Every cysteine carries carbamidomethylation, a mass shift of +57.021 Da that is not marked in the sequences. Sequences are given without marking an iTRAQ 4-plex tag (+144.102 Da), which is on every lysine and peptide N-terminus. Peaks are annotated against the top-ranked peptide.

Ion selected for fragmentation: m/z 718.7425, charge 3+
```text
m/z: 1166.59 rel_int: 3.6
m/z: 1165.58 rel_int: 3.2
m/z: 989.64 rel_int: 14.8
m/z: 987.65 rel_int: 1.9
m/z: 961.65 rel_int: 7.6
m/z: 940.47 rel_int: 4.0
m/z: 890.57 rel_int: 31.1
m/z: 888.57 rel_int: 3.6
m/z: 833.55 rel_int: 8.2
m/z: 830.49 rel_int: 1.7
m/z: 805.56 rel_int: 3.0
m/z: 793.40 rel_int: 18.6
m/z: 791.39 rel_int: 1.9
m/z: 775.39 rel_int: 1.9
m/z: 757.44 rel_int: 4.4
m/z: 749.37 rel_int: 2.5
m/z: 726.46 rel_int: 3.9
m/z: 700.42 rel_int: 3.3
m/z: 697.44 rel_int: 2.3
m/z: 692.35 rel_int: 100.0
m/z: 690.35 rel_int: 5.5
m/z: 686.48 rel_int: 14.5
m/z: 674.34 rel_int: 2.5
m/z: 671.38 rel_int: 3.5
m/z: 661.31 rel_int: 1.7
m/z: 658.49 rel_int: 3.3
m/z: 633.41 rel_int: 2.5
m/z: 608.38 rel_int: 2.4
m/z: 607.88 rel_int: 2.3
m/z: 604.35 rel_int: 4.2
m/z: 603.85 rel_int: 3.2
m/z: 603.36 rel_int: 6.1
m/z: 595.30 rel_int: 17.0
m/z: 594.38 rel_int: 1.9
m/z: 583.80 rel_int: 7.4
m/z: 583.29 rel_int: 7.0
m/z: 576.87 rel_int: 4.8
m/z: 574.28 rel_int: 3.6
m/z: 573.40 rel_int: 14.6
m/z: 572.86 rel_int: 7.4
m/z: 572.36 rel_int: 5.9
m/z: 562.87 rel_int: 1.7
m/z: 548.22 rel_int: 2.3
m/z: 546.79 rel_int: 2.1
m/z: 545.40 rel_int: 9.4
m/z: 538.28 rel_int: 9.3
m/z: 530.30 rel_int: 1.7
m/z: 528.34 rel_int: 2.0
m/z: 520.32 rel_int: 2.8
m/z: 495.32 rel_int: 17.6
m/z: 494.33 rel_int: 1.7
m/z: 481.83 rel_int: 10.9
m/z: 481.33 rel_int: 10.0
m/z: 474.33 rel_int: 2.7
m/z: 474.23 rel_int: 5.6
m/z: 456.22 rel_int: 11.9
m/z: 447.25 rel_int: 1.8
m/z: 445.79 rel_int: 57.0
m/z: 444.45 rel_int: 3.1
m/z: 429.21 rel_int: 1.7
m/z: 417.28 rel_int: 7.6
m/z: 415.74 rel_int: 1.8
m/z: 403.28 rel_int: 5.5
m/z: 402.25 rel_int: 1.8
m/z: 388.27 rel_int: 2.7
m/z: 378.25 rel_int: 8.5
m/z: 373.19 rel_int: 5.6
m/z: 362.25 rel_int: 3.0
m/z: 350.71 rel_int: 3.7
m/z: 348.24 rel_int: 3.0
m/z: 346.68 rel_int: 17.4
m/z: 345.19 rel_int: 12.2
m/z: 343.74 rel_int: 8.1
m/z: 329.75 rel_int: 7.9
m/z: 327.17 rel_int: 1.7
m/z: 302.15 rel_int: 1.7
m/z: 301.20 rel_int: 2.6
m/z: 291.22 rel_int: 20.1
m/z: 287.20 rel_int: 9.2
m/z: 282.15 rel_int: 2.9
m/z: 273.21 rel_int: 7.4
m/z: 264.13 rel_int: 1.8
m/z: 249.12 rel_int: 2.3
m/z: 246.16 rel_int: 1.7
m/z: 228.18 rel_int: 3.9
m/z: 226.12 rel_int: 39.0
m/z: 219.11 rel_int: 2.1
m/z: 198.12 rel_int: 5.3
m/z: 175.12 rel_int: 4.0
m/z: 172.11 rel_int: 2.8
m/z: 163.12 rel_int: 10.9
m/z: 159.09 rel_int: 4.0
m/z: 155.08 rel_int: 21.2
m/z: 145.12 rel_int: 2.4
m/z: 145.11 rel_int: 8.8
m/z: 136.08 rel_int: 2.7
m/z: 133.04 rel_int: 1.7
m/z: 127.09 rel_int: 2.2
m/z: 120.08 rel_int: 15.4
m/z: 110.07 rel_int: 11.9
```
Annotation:
291.22,y1
378.25,y2
538.28,y3
595.30,y4
692.35,y5
346.68,y5^2+
793.40,y6
940.47,y7
1165.58,y10
583.29,y10^2+
474.33,b2
573.40,b3
287.20,b3^2+
686.48,b4
343.74,b4^2+
833.55,b5
417.28,b5^2+
890.57,b6
445.79,b6^2+
989.64,b7
495.32,b7^2+
572.36,b9^2+
607.88,b10^2+
273.21,y1-H2O
674.34,y5-H2O
775.39,y6-H2O
574.28,y10-H2O^2+
545.40,a3
658.49,a4
805.56,a5
961.65,a7
127.09,int PG-CO
155.08,int PG
219.11,int AF
226.12,int PGA
249.12,int FT
373.19,int PGAF
474.23,int PGAFT
120.08,imm. F
133.04,imm. C(cam)
572.86,b9^2+ 13C
583.80,y10^2+ 13C
608.38,b10^2+ 13C
Candidates, best first:
  KGVLFGVPGAFTPGCSK - 99%
PTMs: only the fixed ones
Error: +1.1 ppm
Explained intensity: 71%
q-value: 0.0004
Precursor neutral mass: 2153.206 Da
Order not fixed by the main ion series: K1-G2, P8-G9

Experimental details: Sampled organism(s): Homo sapiens. iTRAQ 4-plex labelled peptides from HCT116 clones, SCX fractionation, reversed-phase LC-MS/MS on LTQ Orbitrap Velos with HCD (and CID) fragmentation. Sample details: strain: HCT116; material: cells; health: colorectal cancer; itraq mix: metastatic clone (116, 117) vs non-metastatic parent clone (114, 115). Digested with trypsin. Acquired on LTQ Orbitrap Velos.